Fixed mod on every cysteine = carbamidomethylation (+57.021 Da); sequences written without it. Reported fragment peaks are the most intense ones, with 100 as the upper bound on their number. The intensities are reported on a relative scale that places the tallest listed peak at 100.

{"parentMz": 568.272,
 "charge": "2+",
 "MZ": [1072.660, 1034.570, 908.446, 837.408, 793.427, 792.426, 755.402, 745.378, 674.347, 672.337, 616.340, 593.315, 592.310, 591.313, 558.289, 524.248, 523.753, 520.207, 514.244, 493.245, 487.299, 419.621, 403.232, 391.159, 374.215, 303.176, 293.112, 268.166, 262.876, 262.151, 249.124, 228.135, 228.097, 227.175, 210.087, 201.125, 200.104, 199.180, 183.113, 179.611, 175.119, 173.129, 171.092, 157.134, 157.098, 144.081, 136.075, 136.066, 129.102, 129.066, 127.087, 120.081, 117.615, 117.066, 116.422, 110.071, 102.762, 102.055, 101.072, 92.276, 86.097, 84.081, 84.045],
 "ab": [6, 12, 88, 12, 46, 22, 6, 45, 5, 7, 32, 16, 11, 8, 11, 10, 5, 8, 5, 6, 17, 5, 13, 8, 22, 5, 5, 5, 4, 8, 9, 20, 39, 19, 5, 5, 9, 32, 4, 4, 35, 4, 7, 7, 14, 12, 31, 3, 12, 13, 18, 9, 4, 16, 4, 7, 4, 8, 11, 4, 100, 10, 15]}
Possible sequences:
- [Acetyl]-SNFEQALER (fairly confident, 85%)
- other (doubtful, 15%)
Molecular formula: C48H74N14O18 | Calculated mass: 1134.5306 Da | Bond coverage: 3 of 8 | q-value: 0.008 | Protein match: Pyruvate dehydrogenase (A0A1B3B6R2) | Position in protein: 2-10 | Organism: Pseudomonas aeruginosa | Measured neutral mass: 1134.529 Da
Interpreted peaks: E-H2O immonium 84.045; L/I immonium 86.097; Q immonium 101.072; a1 102.055; F immonium 120.081; y1 175.119; b3 391.159; b4 520.207; y5 616.340; y6 745.378

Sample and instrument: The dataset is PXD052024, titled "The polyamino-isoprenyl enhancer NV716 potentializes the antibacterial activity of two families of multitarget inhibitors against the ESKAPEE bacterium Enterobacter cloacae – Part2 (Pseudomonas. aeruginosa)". Organism: Pseudomonas aeruginosa BWHPSA046. Lysate (1 mg/mL) incubated with CyC32yne 200 µM or DMSO overnight; click reaction with desthiobiotin-PEG3-azide; acetone precipitation; streptavidin enrichment; in-gel trypsin digestion; nanoLC-MS/MS on Q Exactive Plus (HCD). Conditions of this sample: strain: PAO1; material: total cell lysate; extract: streptavidin enrichment of desthiobiotin-clicked proteins. Peptides were generated by digestion with trypsin. Data were collected on Q Exactive Plus. The software merged each recognised isotope cluster into one peak at charge 1.